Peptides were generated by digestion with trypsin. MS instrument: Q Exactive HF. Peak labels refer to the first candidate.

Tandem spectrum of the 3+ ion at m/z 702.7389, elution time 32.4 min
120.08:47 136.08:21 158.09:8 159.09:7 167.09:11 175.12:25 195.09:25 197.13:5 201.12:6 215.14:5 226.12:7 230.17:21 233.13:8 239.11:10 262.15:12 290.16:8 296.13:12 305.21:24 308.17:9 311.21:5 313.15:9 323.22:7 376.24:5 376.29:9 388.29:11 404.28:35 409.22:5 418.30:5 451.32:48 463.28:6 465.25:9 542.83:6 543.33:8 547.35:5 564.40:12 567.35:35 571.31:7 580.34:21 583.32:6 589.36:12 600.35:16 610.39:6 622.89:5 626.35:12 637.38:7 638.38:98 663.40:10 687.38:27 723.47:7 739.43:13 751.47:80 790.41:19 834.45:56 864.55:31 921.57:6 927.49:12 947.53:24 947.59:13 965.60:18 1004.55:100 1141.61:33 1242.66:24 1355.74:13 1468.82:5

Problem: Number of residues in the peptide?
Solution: Its length is 17 residues.

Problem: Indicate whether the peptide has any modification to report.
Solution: Reportable modification: yes; a TMTpro tag on the N-terminus.

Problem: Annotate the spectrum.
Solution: 175.12 [y1], 262.15 [y2], 543.33 [y5], 600.35 [y6], 687.38 [y7], 834.45 [y8], 947.53 [y9], 1004.55 [y10], 1141.61 [y11], 571.31 [y11++], 1242.66 [y12], 1355.74 [y13], 1468.82 [y14], 404.28 [b1], 567.35 [b2], 638.38 [b3], 751.47 [b4], 864.55 [b5], 965.60 [b6], 580.34 [b8++], 158.09 [y1-NH3], 583.32 [y6-NH3], 947.59 [b6-H2O], 542.83 [b7-H2O++], 376.29 [a1], 610.39 [a3], 723.47 [a4], 167.09 [HG-CO internal], 195.09 [HG internal], 197.13 [LT-H2O internal], 201.12 [IS internal], 215.14 [LT internal], 226.12 [GPA internal], 239.11 [TH internal], 296.13 [THG internal], 308.17 [HGI internal], 313.15 [SGPA internal], 409.22 [LTHG internal], 120.08 [imm(F)], 136.08 [imm(Y)], 305.21 [intact tag]

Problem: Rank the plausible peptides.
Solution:
1. [TMTpro]-VYAILTHGIFSGPAISR (confidence 0.99)